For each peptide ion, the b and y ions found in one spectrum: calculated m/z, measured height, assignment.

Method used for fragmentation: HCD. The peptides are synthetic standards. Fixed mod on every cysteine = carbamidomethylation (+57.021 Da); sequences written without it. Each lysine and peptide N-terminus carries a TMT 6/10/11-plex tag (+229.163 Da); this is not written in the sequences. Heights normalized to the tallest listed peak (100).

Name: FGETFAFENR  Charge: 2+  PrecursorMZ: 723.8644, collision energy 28
• 175.12|28 [y1]
• 289.16|100 [y2]
• 377.24|26 [b1]
• 418.20|4 [y3]
• 434.26|6 [b2]
• 563.30|20 [b3]
• 565.27|4 [y4]
• 636.31|5 [y5]
• 664.35|10 [b4]
• 783.38|5 [y6]
• 811.42|11 [b5]
• 882.46|19 [b6]
• 884.43|9 [y7]
• 1013.47|2 [y8]
• 1029.52|9 [b7]
• 1070.49|14 [y9]
• 1158.57|25 [b8]
• 1272.61|7 [b9]

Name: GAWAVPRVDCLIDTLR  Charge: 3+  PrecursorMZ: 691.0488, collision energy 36
• 175.12|58 [y1]
• 287.19|5 [b1]
• 288.20|6 [y2]
• 358.23|11 [b2]
• 389.25|76 [y3]
• 484.29|11 [b7²⁺]
• 504.28|6 [y4]
• 533.82|1 [b8²⁺]
• 544.31|16 [b3]
• 591.34|63 [b9²⁺]
• 615.35|54 [b4]
• 617.36|9 [y5]
• 671.35|21 [b10²⁺]
• 679.37|8 [y11²⁺]
• 714.41|43 [b5]
• 727.89|23 [b11²⁺]
• 728.90|8 [y12²⁺]
• 730.45|7 [y6]
• 764.42|5 [y13²⁺]
• 784.43|13 [b12²⁺]
• 841.95|100 [b13²⁺]
• 857.46|7 [y14²⁺]
• 890.48|38 [y7]
• 892.47|23 [b14²⁺]
• 892.98|20 [y15²⁺]
• 949.01|10 [b15²⁺]
• 1005.50|13 [y8]
• 1104.57|13 [y9]
• 1341.69|12 [b10]

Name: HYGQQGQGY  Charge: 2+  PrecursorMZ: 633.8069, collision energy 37
• 182.08|27 [y1]
• 239.10|16 [y2]
• 358.19|49 [b4²⁺]
• 367.23|79 [b1]
• 422.22|40 [b5²⁺]
• 450.73|59 [b6²⁺]
• 514.76|8 [b7²⁺]
• 530.29|51 [b2]
• 543.27|5 [b8²⁺]
• 587.31|62 [b3]
• 715.37|100 [b4]
• 843.43|39 [b5]
• 900.45|34 [b6]
• 1028.51|7 [b7]
• 1085.53|3 [b8]

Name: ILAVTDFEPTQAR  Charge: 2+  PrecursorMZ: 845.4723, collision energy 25
• 175.12|18 [y1]
• 246.16|4 [y2]
• 343.25|82 [b1]
• 374.21|3 [y3]
• 456.34|56 [b2]
• 527.38|52 [b3]
• 572.32|86 [y5]
• 626.44|54 [b4]
• 701.36|9 [y6]
• 727.49|16 [b5]
• 842.52|100 [b6]
• 848.43|100 [y7]
• 963.45|19 [y8]
• 989.59|12 [b7]
• 1064.50|51 [y9]
• 1118.63|70 [b8]
• 1163.57|32 [y10]
• 1234.61|41 [y11]
• 1316.73|4 [b10]
• 1347.69|62 [y12]
• 1444.79|3 [b11]
• 1515.83|6 [b12]

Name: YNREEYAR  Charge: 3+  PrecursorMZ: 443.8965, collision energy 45
• 175.12|100 [y1]
• 246.16|19 [y2]
• 332.19|9 [b3²⁺]
• 393.23|31 [b1]
• 396.71|12 [b4²⁺]
• 409.22|34 [y3]
• 461.24|21 [b5²⁺]
• 469.23|8 [y7²⁺]
• 507.28|17 [b2]
• 538.26|23 [y4]
• 542.77|4 [b6²⁺]
• 667.30|18 [y5]

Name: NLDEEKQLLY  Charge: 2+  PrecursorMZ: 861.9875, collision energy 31
• 344.21|13 [b1]
• 457.30|7 [b2]
• 572.32|29 [b3]
• 594.34|14 [b6²⁺]
• 658.37|61 [b7²⁺]
• 714.91|100 [b8²⁺]
• 771.45|95 [b9²⁺]
• 830.41|11 [b5]
• 893.57|9 [y5]
• 1022.61|5 [y6]
• 1151.65|15 [y7]
• 1187.67|2 [b6]
• 1266.68|7 [y8]
• 1315.73|1 [b7]
• 1379.76|5 [y9]

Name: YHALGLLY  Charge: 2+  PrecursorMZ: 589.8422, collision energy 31
• 182.08|6 [y1]
• 295.17|9 [y2]
• 357.71|10 [b4²⁺]
• 386.22|100 [b5²⁺]
• 393.23|2 [b1]
• 442.76|20 [b6²⁺]
• 499.31|2 [b7²⁺]
• 530.29|12 [b2]
• 601.33|16 [b3]
• 714.41|8 [b4]
• 771.44|29 [b5]
• 884.52|20 [b6]
• 997.60|2 [b7]